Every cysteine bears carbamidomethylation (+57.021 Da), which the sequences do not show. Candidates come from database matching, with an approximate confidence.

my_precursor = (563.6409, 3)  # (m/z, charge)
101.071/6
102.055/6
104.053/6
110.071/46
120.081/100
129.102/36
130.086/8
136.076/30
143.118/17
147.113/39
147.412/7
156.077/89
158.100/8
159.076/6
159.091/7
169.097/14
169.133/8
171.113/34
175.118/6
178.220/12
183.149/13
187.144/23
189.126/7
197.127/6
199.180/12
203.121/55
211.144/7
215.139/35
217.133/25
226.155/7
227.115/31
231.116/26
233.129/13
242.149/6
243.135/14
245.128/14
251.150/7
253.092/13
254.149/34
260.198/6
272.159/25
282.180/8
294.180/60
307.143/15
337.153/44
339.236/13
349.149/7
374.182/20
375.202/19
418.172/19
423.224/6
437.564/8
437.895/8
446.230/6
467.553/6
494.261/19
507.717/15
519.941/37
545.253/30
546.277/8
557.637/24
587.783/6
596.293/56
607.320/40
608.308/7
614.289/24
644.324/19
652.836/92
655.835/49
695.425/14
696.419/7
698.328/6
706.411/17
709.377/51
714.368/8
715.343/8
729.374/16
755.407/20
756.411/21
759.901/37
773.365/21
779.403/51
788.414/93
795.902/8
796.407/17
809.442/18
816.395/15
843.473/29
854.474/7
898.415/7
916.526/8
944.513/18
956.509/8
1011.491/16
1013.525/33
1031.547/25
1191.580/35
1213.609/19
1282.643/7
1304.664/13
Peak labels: 147.113 (y1); 294.180 (y2); 423.224 (y3); 494.261 (y4); 706.411 (y6); 843.473 (y7); 944.513 (y8); 1031.547 (y9); 1191.580 (y10); 596.293 (y10 2+); 1304.664 (y11); 652.836 (y11 2+); 709.377 (y12 2+); 759.901 (y13 2+); 788.414 (y14 2+); 171.113 (b2); 272.159 (b3); 129.102 (y1-H2O); 130.086 (y1-NH3); 587.783 (y10-NH3 2+); 644.324 (y11-NH3 2+); 779.403 (y14-H2O 2+); 254.149 (b3-H2O); 143.118 (a2); 557.637 (prec-H2O 3+); 159.076 (internal GT); 187.144 (internal TL-CO); 197.127 (internal TL-H2O); 215.139 (internal TL); 102.055 (immonium E); 110.071 (immonium H); 120.081 (immonium F)
Likeliest peptide: IGTLLCSTHVLAEFK (0.99)
Formula: C76H125N19O22S
Calculated monoisotopic mass: 1687.8967 Da
Matched intensity: 49%
Bonds covered: 13 of 14
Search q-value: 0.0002
Observed mass: 1687.901 Da

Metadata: The sample: run type: standard; material: synthetic tryptic peptide pool. Spectra were recorded on Orbitrap Fusion ETD using HCD fragmentation. These are synthetic peptides, not a digest.